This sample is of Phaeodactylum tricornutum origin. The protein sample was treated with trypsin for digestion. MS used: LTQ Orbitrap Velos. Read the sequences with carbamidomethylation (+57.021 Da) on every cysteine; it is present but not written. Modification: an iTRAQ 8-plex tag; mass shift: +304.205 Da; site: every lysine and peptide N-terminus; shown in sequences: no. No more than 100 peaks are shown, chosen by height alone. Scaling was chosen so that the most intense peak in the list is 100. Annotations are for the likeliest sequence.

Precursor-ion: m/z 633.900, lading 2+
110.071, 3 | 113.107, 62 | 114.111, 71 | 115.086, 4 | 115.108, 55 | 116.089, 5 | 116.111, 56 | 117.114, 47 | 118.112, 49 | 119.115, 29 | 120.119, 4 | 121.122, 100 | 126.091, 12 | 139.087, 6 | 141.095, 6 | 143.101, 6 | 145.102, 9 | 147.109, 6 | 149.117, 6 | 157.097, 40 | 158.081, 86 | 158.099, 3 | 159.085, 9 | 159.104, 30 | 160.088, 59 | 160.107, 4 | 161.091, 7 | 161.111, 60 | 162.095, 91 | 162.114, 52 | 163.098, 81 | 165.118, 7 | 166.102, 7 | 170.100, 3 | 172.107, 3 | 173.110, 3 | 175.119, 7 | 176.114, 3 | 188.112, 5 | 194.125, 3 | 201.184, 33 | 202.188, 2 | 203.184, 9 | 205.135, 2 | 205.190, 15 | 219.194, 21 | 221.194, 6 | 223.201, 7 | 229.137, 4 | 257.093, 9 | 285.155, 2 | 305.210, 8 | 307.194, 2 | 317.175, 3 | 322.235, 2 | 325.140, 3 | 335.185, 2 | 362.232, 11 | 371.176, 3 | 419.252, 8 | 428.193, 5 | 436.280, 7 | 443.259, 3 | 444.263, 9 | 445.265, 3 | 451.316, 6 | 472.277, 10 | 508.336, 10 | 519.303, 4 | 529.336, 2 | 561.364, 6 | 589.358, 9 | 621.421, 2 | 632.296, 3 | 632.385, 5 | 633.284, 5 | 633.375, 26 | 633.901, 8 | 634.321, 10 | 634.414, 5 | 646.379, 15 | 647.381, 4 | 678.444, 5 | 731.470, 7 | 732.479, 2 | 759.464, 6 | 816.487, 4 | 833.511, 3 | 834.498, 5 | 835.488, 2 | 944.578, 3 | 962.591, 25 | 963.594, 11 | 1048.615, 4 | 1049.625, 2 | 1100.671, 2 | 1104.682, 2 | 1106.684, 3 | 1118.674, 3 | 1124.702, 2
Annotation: reporter 113.107, reporter 114.111, reporter 115.108, reporter 116.111, reporter 117.114, reporter 118.112, reporter 119.115, reporter 120.119, reporter 121.122, cleaved tag 305.210, y1 451.316, y2 508.336, a3 561.364, b3 589.358, y3 621.421, precursor++ 633.901, b4 646.379, b4 isotope 647.381, y4 678.444, a5 731.470, a5 isotope 732.479, b5 759.464, b6 816.487
First choice: LNGGLGK
Estimated confidence: likely, 75%
Alternative assignments: LNGGIGK (long shot, 15%)
Measured neutral mass: 1265.785 Da